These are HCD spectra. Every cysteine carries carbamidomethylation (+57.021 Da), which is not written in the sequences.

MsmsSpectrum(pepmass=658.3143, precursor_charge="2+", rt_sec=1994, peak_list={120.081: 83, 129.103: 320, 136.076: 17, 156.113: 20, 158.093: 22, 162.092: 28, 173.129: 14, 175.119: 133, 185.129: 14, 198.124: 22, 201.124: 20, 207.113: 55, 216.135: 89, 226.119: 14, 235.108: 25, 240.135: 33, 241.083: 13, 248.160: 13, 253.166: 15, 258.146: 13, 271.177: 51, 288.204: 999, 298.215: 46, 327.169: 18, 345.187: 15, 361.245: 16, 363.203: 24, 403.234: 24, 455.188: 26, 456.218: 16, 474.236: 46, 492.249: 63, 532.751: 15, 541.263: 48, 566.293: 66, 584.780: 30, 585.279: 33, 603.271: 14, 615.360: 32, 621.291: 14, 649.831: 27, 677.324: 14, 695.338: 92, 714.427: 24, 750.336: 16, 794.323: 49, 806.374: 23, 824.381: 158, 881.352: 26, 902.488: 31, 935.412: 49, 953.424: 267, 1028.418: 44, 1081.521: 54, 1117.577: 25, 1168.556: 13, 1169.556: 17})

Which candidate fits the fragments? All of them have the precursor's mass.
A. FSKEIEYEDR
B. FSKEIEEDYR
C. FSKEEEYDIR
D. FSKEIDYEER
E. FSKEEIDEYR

C.

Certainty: confident
Annotated peaks:
120.081 imm. F
136.076 imm. Y
158.093 y1-NH3
175.119 y1
198.124 SK-H2O internal
207.113 a2
216.135 SK internal
235.108 b2
240.135 KE-H2O internal
258.146 KE internal
271.177 y2-NH3
288.204 y2
363.203 b3
403.234 y3
474.236 b4-H2O
492.249 b4
532.751 y8-NH3^2+
541.263 y8^2+
566.293 y4
584.780 y9^2+
585.279 y9^2+ iso1
621.291 b5
677.324 y5-H2O
695.338 y5
750.336 b6
806.374 y6-H2O
824.381 y6
935.412 y7-H2O
953.424 y7
1028.418 b8
1081.521 y8
1168.556 y9
1169.556 y9 iso1